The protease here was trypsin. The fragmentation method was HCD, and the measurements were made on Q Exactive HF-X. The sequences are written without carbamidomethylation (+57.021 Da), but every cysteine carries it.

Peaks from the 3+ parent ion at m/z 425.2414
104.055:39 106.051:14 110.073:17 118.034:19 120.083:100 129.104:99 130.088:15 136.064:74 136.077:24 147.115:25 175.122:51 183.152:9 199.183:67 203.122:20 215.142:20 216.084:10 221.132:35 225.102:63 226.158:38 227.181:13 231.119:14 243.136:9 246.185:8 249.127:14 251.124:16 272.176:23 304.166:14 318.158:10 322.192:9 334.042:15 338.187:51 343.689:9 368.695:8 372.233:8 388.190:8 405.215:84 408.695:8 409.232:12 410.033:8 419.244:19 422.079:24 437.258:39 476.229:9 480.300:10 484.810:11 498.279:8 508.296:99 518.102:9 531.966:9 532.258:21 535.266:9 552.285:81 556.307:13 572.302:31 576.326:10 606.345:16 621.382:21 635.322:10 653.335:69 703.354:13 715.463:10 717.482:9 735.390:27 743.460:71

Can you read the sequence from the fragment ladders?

The precursor at m/z 425.2414 with charge 3+ has a neutral mass of 1272.702 Da.

With water plus a proton (19.018) as the starting point, the y ladder from the C-terminus reads:
y1 175.122: +156.104 = R
y2 304.166: +129.044 = E
y3 405.215: +101.049 = T
y4 552.285: +147.070 = F
y5 653.335: +101.050 = T
MH+ exceeds the last y ion by 620.37, corresponding to a stretch that the mass alone does not identify

From a start of one proton (1.007), the b ions read from the N-terminal end:
b2 225.102: +224.095 = a gap that could be H + S
b3 338.187: +113.085 = L/I
b4 437.258: +99.071 = V
b5 508.296: +71.038 = A
b6 621.382: +113.086 = L/I

The steps fix [224.095 Da]LVALTFTER, where a mass stands for residues that they leave open. Read L as L or I.

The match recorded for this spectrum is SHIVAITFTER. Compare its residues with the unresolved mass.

SH accounts for the 224.095 gap (calc. 224.091).
The whole peptide comes to 1272.683 Da, against 1272.702 measured.

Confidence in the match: near certain, 99%
Peak labels: imm. H at 110.073, imm. F at 120.083, y1+ at 175.122, internal IT at 215.142, internal TF-CO at 221.132, b2+ at 225.102, internal TF at 249.127, y2+ at 304.166, b3+ at 338.187, y3-NH3+ at 388.190, y3+ at 405.215, b4-H2O+ at 419.244, b4+ at 437.258, a5+ at 480.300, b5+ at 508.296, y4+ at 552.285, b6+ at 621.382, y5-H2O+ at 635.322, y5+ at 653.335